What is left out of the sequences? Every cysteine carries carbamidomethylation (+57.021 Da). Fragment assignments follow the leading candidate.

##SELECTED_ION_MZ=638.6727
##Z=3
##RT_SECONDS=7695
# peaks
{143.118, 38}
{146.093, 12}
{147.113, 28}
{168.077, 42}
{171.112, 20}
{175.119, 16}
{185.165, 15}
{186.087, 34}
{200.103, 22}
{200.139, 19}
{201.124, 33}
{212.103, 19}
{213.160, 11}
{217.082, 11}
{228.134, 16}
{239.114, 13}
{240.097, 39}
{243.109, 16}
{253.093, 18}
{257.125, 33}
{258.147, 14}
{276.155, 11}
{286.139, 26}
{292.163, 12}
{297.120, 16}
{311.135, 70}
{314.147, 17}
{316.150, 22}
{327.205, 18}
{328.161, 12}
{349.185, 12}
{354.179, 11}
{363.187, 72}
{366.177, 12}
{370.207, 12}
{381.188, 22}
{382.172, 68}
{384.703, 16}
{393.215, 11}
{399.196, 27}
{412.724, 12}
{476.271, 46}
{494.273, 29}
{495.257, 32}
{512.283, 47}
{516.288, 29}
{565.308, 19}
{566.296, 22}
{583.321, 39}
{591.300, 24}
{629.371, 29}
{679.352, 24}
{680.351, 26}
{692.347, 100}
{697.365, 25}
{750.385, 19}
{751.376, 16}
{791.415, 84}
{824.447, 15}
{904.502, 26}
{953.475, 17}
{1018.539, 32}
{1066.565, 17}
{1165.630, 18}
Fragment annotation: 147.113 -> y(1) | 276.155 -> y(2) | 363.187 -> y(3) | 476.271 -> y(4) | 591.300 -> y(5) | 692.347 -> y(6) | 791.415 -> y(7) | 904.502 -> y(8) | 1018.539 -> y(9) | 257.125 -> b(2) | 328.161 -> b(3) | 399.196 -> b(4) | 512.283 -> b(5) | 583.321 -> b(6) | 697.365 -> b(7) | 258.147 -> y(2)-H2O | 239.114 -> b(2)-H2O | 240.097 -> b(2)-NH3 | 311.135 -> b(3)-NH3 | 381.188 -> b(4)-H2O | 382.172 -> b(4)-NH3 | 494.273 -> b(5)-H2O | 495.257 -> b(5)-NH3 | 565.308 -> b(6)-H2O | 566.296 -> b(6)-NH3 | 679.352 -> b(7)-H2O | 750.385 -> b(8)-H2O | 751.376 -> b(8)-NH3 | 185.165 -> LV-CO internal | 186.087 -> AN internal | 200.103 -> QA internal | 200.139 -> NL-CO internal | 201.124 -> VT internal | 213.160 -> LV internal | 217.082 -> TD internal | 228.134 -> NL internal | 243.109 -> QN internal | 314.147 -> NAQ internal | 316.150 -> VTD internal | 327.205 -> NLV internal | 370.207 -> ALAN internal
Proposed peptide: QQAALANAQNLVTDISEK (prob. 99%)
Explained intensity: 74%
Cleavages seen: 15 of 17
Source protein: Mitochondrial import inner membrane translocase subunit tim-13 (tin-13, O45319)
Measured neutral mass: 1912.996 Da

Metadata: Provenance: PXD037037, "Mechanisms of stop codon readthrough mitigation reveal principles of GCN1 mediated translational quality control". Organisms in this study: Caenorhabditis elegans and Homo sapiens. Proteolysis: trypsin. Measured on Q Exactive HF (HCD).